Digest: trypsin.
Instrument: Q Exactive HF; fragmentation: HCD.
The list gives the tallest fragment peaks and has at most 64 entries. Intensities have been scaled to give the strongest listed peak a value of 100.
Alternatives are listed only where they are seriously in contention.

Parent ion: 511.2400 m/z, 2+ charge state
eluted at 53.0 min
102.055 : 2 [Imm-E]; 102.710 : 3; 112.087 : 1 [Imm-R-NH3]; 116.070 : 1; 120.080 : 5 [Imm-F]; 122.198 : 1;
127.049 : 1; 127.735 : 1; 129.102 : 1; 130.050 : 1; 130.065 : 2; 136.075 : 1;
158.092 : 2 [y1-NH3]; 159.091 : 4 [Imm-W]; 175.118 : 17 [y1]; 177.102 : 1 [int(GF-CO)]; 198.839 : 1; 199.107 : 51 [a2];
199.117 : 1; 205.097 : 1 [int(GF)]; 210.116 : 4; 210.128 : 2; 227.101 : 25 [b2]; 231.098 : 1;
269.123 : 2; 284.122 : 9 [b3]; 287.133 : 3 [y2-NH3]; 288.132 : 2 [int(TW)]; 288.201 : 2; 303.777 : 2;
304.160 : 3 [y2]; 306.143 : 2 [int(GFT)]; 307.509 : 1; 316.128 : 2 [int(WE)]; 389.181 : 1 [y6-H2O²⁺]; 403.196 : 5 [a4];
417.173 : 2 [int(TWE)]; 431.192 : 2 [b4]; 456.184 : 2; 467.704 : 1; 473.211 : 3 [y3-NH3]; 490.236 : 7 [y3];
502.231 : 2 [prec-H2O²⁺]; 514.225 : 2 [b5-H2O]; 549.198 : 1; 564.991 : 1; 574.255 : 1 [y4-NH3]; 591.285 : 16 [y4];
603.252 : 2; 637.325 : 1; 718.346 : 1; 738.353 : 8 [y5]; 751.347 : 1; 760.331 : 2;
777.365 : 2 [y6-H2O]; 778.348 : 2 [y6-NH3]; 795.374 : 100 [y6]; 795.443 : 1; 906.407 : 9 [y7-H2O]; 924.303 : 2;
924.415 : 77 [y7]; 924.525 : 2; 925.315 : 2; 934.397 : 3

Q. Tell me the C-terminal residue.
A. Residue: arginine (R).

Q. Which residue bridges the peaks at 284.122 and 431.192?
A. Between the peaks lies a gap of 147.070, matching phenylalanine (F), for which the residue mass is 147.068.

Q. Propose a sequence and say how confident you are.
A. PEGFTWER
Estimated confidence: 99%

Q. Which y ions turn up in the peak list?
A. y1, y2, y3, y4, y5, y6 and y7.

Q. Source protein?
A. GFP-like non-fluorescent chromoprotein FP595 (LOC116302120, A0A6P8ILA5, Actinia tenebrosa), residues 85 to 92 (other genes whose proteins hold it: 6).

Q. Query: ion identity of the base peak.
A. The peak at m/z 795.374 belongs to y6, i.e. the last 6 residues (GFTWER), charge 1+.